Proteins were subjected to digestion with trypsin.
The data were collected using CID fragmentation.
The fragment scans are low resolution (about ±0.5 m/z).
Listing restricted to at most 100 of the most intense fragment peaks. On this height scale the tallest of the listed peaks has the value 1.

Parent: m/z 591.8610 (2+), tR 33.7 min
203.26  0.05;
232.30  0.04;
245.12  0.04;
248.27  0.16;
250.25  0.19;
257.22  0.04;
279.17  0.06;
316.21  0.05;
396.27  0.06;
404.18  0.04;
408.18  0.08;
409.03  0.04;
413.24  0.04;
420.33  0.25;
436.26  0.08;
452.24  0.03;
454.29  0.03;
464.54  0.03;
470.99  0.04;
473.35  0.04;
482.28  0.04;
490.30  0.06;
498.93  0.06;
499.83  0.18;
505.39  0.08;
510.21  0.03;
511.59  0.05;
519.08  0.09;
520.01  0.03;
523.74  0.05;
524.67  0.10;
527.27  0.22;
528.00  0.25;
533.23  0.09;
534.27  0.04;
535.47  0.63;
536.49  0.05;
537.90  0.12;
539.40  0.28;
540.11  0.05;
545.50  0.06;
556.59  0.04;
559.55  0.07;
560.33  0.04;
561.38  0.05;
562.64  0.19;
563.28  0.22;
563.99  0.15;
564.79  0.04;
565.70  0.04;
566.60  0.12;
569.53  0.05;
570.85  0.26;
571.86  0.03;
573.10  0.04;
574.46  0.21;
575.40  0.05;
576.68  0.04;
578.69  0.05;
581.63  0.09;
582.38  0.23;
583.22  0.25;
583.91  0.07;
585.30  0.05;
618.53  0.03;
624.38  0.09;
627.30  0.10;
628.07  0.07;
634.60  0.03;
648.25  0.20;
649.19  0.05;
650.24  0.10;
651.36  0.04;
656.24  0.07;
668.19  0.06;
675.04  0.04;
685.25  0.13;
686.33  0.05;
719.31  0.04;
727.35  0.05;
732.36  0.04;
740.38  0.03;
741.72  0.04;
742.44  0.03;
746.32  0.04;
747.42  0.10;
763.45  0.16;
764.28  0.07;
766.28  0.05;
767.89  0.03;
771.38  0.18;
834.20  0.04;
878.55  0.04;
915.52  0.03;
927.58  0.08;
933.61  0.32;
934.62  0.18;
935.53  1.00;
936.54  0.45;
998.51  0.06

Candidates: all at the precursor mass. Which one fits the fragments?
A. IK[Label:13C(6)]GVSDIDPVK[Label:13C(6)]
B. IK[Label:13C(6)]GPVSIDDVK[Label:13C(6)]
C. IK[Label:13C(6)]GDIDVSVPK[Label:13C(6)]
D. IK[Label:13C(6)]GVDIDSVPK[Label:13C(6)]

Chosen: C (IK[Label:13C(6)]GDIDVSVPK[Label:13C(6)]).

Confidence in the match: 99%
Annotation: {"y9": 935.53, "y5": 535.47, "y9 isotope": 936.54, "b9": 933.61, "b4": 420.33, "y2": 250.25, "b9 isotope": 934.62, "b2": 248.27, "y7": 763.45, "b7": 747.42, "y4": 436.26, "y7 isotope": 764.28, "y5 isotope": 536.49, "y8": 878.55, "b9-H2O": 915.52}